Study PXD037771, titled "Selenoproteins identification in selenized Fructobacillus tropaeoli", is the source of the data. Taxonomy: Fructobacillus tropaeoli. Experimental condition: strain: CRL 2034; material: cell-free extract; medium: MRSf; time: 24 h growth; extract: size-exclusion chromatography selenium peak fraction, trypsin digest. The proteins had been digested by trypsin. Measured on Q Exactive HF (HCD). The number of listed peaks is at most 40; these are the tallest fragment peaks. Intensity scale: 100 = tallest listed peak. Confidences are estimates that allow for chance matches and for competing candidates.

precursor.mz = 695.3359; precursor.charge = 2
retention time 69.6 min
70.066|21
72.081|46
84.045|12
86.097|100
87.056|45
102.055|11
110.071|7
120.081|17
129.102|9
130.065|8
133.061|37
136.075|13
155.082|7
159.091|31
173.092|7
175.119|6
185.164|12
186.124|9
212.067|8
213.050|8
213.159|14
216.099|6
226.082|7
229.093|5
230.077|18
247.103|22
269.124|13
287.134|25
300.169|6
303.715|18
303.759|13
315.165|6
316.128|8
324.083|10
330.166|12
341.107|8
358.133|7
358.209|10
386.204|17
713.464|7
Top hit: ATNVLTDLWENN (85%) or something unlisted (15%)
Elemental formula: C60H92N16O22 | Explained intensity: 74% | Cleavages seen: 5 of 11 | Organism: Fructobacillus tropaeoli | Observed mass: 1388.657 Da | Termini: one end was not made by the enzyme
Peaks accounted for:
133.061 → y1
247.103 → y2
173.092 → b2
287.134 → b3
386.204 → b4
229.093 → y2-18
230.077 → y2-17
358.133 → y3-18
155.082 → b2-18
269.124 → b3-18
358.209 → a4
185.164 → internal VL-28
213.159 → internal VL
216.099 → internal TN
300.169 → internal LW
315.165 → internal TNV
316.128 → internal WE
330.166 → internal LTD
72.081 → V immonium
84.045 → E-18 immonium
86.097 → L/I immonium
87.056 → N immonium
102.055 → E immonium
159.091 → W immonium